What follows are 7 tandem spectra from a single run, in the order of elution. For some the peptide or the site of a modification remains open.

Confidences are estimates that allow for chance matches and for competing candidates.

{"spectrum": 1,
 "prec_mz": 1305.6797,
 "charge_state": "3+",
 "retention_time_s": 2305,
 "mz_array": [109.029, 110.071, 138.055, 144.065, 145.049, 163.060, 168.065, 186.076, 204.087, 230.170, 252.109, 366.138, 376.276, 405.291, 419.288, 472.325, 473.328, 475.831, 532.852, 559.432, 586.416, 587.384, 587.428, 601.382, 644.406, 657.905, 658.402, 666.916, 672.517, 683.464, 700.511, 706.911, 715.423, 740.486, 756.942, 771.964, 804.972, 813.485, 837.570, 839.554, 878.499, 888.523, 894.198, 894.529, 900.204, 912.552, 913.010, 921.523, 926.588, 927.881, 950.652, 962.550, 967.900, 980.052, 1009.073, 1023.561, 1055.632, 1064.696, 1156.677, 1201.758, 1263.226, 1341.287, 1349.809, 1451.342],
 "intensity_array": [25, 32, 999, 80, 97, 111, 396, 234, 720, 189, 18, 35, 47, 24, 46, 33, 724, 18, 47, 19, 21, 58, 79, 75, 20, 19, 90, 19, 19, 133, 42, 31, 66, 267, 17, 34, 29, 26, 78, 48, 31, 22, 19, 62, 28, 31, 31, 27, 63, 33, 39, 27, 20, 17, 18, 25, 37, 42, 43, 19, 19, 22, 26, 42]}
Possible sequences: {"(+229.16)-K(+229.16)LHINHNN(+1216.42)LTESVGPLPK(+229.16)": 0.90}
Calculated mass: 3914.0127 Da
Precursor error: +1.2 ppm
Ion assignments:
- 110.07: immonium H
- 138.06: oxonium HexNAc fragment
- 144.07: oxonium HexNAc fragment
- 168.07: oxonium HexNAc-2H2O
- 186.08: oxonium HexNAc-H2O
- 204.09: oxonium HexNAc
- 230.17: cleaved tag
- 252.11: internal-NH
- 366.14: oxonium HexHexNAc
- 376.28: y1
- 419.29: b3^2
- 473.33: y2
- 475.83: b4^2
- 532.85: b5^2
- 559.43: a1
- 586.42: y3
- 587.43: b1
- 601.38: b6^2
- 658.40: b7^2
- 672.52: a2
- 683.46: y4
- 700.51: b2
- 706.91: b8-NH3^2
- 715.42: b8^2
- 740.49: y5
- 771.96: b9^2
- 813.49: b10-H2O^2
- 837.57: b3
- 839.55: y6
- 878.50: b11-NH3^2
- 900.20: Y0^3
- 921.52: b12-H2O^2
- 926.59: y7
- 950.65: b4
- 967.90: Y1^3
- 980.05: b13^2
- 1055.63: y8
- 1064.70: b5
- 1156.68: y9
- 1201.76: b6
- 1349.81: Y0^2
- 1451.34: Y1^2

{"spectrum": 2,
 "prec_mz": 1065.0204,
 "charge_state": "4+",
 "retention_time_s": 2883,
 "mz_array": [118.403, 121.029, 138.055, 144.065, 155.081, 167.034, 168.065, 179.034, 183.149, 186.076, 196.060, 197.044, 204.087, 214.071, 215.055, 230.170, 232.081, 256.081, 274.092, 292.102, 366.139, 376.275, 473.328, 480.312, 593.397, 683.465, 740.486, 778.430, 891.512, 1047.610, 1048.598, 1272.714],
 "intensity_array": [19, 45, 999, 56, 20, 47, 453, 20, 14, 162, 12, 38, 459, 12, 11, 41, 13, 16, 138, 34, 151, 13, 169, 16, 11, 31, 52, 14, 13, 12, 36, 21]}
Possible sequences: no confident match

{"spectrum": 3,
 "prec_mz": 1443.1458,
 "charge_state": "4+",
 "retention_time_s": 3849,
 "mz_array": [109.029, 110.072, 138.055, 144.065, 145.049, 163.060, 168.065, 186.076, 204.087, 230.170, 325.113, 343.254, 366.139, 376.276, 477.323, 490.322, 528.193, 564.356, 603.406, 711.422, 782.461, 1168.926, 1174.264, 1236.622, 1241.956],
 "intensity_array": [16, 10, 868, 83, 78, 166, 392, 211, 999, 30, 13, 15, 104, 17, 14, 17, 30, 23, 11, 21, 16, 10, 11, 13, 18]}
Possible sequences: {"(+229.16)-LFLGNYTGNVGNDALQYHNNTAFSTK(+229.16) carrying about 2450 Da of N-glycan of unsettled composition, taking the precursor as the M+2 isotope peak": 0.90}
Ion assignments:
- 110.07: immonium H
- 138.06: oxonium HexNAc fragment
- 144.07: oxonium HexNAc fragment
- 168.07: oxonium HexNAc-2H2O
- 186.08: oxonium HexNAc-H2O
- 204.09: oxonium HexNAc
- 230.17: cleaved tag
- 343.25: b1
- 366.14: oxonium HexHexNAc
- 376.28: y1
- 477.32: y2
- 490.32: b2
- 528.19: oxonium Hex2HexNAc
- 564.36: y3
- 603.41: b3
- 711.42: y4
- 782.46: y5
- 1174.26: Y1^3
- 1241.96: Y2^3

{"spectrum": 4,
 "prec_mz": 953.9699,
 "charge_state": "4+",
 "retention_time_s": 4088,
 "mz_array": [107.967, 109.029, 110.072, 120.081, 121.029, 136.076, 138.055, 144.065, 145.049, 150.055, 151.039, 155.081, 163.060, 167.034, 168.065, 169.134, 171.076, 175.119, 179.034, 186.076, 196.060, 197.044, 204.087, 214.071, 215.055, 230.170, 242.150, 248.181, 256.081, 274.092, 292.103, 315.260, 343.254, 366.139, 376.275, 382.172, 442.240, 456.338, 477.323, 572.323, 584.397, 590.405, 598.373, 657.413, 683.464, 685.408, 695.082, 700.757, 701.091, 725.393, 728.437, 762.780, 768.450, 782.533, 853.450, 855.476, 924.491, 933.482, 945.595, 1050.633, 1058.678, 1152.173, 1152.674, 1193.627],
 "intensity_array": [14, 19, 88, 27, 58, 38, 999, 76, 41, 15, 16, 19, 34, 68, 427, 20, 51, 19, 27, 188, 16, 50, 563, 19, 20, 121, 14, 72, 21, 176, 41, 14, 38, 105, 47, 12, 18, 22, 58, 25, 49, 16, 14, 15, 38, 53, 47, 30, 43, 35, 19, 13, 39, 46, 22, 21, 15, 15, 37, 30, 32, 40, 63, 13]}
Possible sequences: {"(+229.16)-LLQVVYLHSNN(+1710.60)ITK(+229.16) with an M+2 precursor": 0.90}
Calculated mass: 3809.8485 Da
Ion assignments:
- 110.07: immonium H
- 136.08: immonium Y
- 138.06: oxonium HexNAc fragment
- 144.07: oxonium HexNAc fragment
- 168.07: oxonium HexNAc-2H2O
- 186.08: oxonium HexNAc-H2O
- 204.09: oxonium HexNAc
- 230.17: cleaved tag
- 242.15: internal-LQ
- 274.09: oxonium NeuAc-H2O
- 292.10: oxonium NeuAc
- 315.26: a1
- 343.25: b1
- 366.14: oxonium HexHexNAc
- 376.28: y1
- 456.34: b2
- 477.32: y2
- 584.40: b3
- 590.41: y3
- 598.37: b8^2
- 683.46: b4
- 700.76: Y0^3
- 701.09: Y0^3+i
- 768.45: Y1^3
- 782.53: b5
- 945.60: b6
- 1050.63: Y0^2
- 1058.68: b7
- 1152.17: Y1^2
- 1152.67: Y1^2+i

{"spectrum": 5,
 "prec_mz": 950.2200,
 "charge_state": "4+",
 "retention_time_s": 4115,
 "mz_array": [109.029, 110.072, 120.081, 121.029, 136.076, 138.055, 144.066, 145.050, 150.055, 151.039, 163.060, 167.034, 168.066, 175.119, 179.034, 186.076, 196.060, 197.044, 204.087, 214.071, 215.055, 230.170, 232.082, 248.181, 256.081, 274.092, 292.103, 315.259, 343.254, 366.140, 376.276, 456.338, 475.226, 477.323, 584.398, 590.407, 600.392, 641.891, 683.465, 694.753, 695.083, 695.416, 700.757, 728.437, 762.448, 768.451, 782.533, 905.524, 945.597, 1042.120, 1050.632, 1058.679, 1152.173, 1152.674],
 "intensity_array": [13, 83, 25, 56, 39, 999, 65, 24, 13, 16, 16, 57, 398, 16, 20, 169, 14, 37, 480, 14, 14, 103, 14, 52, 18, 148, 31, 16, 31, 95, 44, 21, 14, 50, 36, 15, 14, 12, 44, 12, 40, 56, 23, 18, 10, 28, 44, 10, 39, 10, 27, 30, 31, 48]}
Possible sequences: {"(+229.16)-LLQVVYLHSNNITK(+229.16) plus an N-glycan near 1696 Da; its composition is open, taking the precursor as the M+2 isotope peak": 0.90}
Ion assignments:
- 110.07: immonium H
- 136.08: immonium Y
- 138.06: oxonium HexNAc fragment
- 144.07: oxonium HexNAc fragment
- 168.07: oxonium HexNAc-2H2O
- 186.08: oxonium HexNAc-H2O
- 204.09: oxonium HexNAc
- 230.17: cleaved tag
- 315.26: a1
- 343.25: b1
- 366.14: oxonium HexHexNAc
- 376.28: y1
- 456.34: b2
- 477.32: y2
- 584.40: b3
- 590.41: y3
- 641.89: b9^2
- 683.47: b4
- 700.76: Y0^3
- 768.45: Y1^3
- 782.53: b5
- 905.52: y6
- 945.60: b6
- 1050.63: Y0^2
- 1058.68: b7
- 1152.17: Y1^2
- 1152.67: Y1^2+i

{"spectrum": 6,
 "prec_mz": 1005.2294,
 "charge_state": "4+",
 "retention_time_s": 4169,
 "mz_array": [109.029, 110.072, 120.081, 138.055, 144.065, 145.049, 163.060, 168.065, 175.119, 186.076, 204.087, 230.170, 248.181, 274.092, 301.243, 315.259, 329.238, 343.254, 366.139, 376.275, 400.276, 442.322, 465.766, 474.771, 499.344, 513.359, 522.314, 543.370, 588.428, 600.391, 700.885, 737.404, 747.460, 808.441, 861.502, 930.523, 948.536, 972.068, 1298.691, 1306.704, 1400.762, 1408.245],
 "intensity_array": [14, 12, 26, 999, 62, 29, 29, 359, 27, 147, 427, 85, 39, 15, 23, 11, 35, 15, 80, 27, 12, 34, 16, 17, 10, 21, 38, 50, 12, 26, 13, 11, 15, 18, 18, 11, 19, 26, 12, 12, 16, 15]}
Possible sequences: {"(+229.16)-LGLSFNSISAVDNGSLANTPHLR with an N-glycan of about 1403 Da, composition not settled, taking the precursor as the M+2 isotope peak": 0.90}
Ion assignments:
- 110.07: immonium H
- 120.08: immonium F
- 138.06: oxonium HexNAc fragment
- 144.07: oxonium HexNAc fragment
- 168.07: oxonium HexNAc-2H2O
- 175.12: y1
- 186.08: oxonium HexNAc-H2O
- 204.09: oxonium HexNAc
- 230.17: cleaved tag
- 315.26: a1
- 343.25: b1
- 366.14: oxonium HexHexNAc
- 400.28: b2
- 513.36: b3
- 522.31: y4
- 600.39: b4
- 737.40: y6
- 747.46: b5
- 808.44: y7
- 861.50: b6
- 930.52: b7-H2O
- 948.54: b7
- 1306.70: Y0^2
- 1408.25: Y1^2

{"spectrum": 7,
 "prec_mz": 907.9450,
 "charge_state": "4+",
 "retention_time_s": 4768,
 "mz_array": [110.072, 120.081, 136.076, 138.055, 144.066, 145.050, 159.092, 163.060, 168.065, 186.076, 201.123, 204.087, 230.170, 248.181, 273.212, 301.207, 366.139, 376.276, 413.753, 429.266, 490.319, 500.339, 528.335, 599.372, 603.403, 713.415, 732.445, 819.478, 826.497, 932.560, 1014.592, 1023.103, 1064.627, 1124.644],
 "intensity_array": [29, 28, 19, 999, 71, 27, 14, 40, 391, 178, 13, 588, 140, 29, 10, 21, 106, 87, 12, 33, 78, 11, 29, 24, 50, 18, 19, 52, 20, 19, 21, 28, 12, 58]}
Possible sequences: {"(+229.16)-AQVAN(+1581.56)LSSLLSELNK(+229.16) with an M+2 precursor": 0.90}
Calculated mass: 3625.7485 Da
Ion assignments:
- 138.06: oxonium HexNAc fragment
- 144.07: oxonium HexNAc fragment
- 168.07: oxonium HexNAc-2H2O
- 186.08: oxonium HexNAc-H2O
- 201.12: internal-LS
- 204.09: oxonium HexNAc
- 230.17: cleaved tag
- 273.21: a1
- 301.21: b1
- 366.14: oxonium HexHexNAc
- 376.28: y1
- 429.27: b2
- 490.32: y2
- 500.34: a3
- 528.34: b3
- 599.37: b4
- 603.40: y3
- 713.42: b5
- 732.45: y4
- 819.48: y5
- 826.50: b6
- 932.56: y6
- 1023.10: Y0^2
- 1124.64: Y1^2

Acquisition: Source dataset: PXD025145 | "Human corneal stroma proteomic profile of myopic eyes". Taxon: Homo sapiens. Lenticule stroma pooled, SDT lysis, FASP trypsin digestion, TMT labelling (6 channels), high-pH reversed-phase fractionation; nano-LC C18, Q Exactive positive mode, data-dependent top-10 HCD. The sample: run type: fraction series; material: corneal stroma tissue (surgical lenticule); clinical group: myopia; tmt channels: low myopia (3 pools) and high myopia (3 pools); fraction: fraction 14. The protease used was trypsin. Measured on Q Exactive (HCD).